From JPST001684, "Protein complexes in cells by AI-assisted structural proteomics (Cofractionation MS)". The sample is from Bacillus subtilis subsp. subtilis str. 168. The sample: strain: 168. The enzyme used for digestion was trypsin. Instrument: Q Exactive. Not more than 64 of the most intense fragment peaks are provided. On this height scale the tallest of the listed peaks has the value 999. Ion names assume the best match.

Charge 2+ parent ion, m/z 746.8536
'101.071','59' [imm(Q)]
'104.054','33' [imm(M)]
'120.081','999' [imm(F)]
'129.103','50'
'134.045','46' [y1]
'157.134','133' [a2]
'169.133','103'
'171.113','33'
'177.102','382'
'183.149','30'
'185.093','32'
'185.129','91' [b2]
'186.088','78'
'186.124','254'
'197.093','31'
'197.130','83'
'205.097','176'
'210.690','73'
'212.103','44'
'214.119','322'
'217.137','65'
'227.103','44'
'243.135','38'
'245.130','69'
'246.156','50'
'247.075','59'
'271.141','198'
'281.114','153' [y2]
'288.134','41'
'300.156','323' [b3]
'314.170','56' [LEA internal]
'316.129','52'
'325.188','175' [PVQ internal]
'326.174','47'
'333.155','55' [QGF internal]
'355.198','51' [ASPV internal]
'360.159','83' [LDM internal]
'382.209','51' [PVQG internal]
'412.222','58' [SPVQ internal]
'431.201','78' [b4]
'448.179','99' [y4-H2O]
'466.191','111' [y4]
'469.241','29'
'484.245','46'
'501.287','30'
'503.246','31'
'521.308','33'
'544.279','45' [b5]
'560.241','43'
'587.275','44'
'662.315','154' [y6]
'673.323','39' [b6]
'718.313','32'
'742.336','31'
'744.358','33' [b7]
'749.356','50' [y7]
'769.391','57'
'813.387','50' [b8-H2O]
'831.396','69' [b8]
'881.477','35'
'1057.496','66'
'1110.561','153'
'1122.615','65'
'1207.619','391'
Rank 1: ALDMLEASPVQGFD
Est. probability: 99%
Share of listed intensity explained: 47%
Source protein: Malate dehydrogenase (mdh, P49814)
Protein positions: 48-61
Precursor neutral mass: 1491.693 Da
Order not fixed by the main ion series: A1-L2, P9-V10, Q11-G12